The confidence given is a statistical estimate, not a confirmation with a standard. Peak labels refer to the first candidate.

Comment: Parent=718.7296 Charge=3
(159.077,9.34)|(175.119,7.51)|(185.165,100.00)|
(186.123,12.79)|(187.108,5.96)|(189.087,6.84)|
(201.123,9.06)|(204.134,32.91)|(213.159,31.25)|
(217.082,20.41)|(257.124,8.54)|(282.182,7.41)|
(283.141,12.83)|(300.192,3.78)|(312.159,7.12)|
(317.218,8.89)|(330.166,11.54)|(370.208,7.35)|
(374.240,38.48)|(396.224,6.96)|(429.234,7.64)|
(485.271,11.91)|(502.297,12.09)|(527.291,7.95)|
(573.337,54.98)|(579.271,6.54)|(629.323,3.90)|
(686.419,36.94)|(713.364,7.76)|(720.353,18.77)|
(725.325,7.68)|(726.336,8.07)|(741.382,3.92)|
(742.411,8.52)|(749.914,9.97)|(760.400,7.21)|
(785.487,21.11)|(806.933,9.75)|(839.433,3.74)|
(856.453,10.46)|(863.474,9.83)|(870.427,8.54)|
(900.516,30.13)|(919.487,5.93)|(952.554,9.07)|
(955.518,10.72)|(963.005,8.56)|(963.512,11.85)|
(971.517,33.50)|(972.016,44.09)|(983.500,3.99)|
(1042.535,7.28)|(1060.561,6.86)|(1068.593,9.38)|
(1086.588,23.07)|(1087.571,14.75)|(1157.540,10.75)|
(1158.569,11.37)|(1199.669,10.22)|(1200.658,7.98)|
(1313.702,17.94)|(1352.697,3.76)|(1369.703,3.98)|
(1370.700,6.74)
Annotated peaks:
- y2 +GK, 204.13
- y3 +I, 317.22
- y4 +G, 374.24
- y5 +Q, 502.30
- y6 +A, 573.34
- y7 +I, 686.42
- y8 +V, 785.49
- y9 +D, 900.52
- y10 +E[Carbamidomethyl], 1086.59
- y11 +I, 1199.67
- y12 +N, 1313.70
- y14 2+ +GK, 749.91
- y15 2+ +N, 806.93
- y16 2+ +L, 863.47
- y18 2+ +SE, 971.52
- b2 +VI, 213.16
- b3 +S, 300.19
- b4 +E, 429.23
- b9, 955.52
- b10 +I, 1068.59
- b12 +E[Carbamidomethyl]D, 1369.70
- b17 2+, 919.49
- y2-H2O, 186.12
- y2-NH3, 187.11
- y5-NH3, 485.27
- y18-NH3 2+, 963.01
- b3-H2O, 282.18
- a2, 185.17
- internal SE-CO, 189.09
- internal IS, 201.12
- internal SE, 217.08
- internal AQG, 257.12
- internal ISE, 330.17
- internal IAQG, 370.21
- y18-NH3 2+ M+1, 963.51
- y18 2+ M+1, 972.02
Potential peptides: {"VISELNGKNIE[Carbamidomethyl]DVIAQGIGK": "90%"}
Formula: C93H160N26O32; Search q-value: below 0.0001; Protein: Large ribosomal subunit protein P2 (RPLP2, P05387); Residues: 42-61; Precursor neutral mass: 2153.167 Da; Order not fixed by the main ion series: V1-I2, G7-K8, G19-K20

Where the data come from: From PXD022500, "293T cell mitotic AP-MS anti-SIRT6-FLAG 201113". Material from Homo sapiens was analysed. Sample conditions: strain: HEK293T; material: cells; treatment: paclitaxel (mitotic arrest); time: mitosis; medium: DMEM with 10% fetal bovine serum; extract: anti-FLAG immunoprecipitation, in-gel digest. The proteins had been digested by trypsin. MS2 spectra: HCD, acquired on Q Exactive HF.